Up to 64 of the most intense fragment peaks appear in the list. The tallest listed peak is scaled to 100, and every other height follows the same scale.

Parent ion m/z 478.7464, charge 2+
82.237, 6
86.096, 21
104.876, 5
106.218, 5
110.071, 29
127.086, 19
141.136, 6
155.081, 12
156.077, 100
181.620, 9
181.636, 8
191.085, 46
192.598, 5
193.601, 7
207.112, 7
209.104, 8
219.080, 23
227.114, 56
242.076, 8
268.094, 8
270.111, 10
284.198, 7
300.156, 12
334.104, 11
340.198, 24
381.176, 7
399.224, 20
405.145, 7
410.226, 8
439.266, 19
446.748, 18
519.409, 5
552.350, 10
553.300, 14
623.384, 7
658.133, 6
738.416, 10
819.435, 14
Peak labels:
| m/z | ion |
|---|---|
| 156.077 | y1 +H |
| 227.114 | y2 +A |
| 340.198 | y3 +I |
| 439.266 | y4 +V |
| 552.350 | y5 +L |
| 623.384 | y6 +A |
| 738.416 | y7 +D |
| 219.080 | b2 +M(+15.99)A |
| 334.104 | b3 +D |
| 405.145 | b4 +A |
| 209.104 | y2-H2O |
| 155.081 | b2-CH4SO |
| 270.111 | b3-CH4SO |
| 553.300 | b6-CH4SO |
| 191.085 | a2 |
| 446.748 | prec-CH4SO^2 |
| 284.198 | ALV internal |
| 300.156 | DAL internal |
| 399.224 | DALV internal |
| 86.096 | imm. L/I |
| 110.071 | imm. H |
Candidate peptides:
* M(+15.99)ADALVIAH, 0.99
PTMs: oxidation on M1
Theoretical neutral mass: 955.4797 Da
Mass error: -1.5 ppm
Backbone bonds with an ion: 7 of 8
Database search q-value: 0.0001
Precursor neutral mass: 955.478 Da

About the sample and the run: Source organism: Arabidopsis thaliana. Proteolysis: trypsin. The spectra come from Orbitrap Fusion, and fragmentation was by HCD.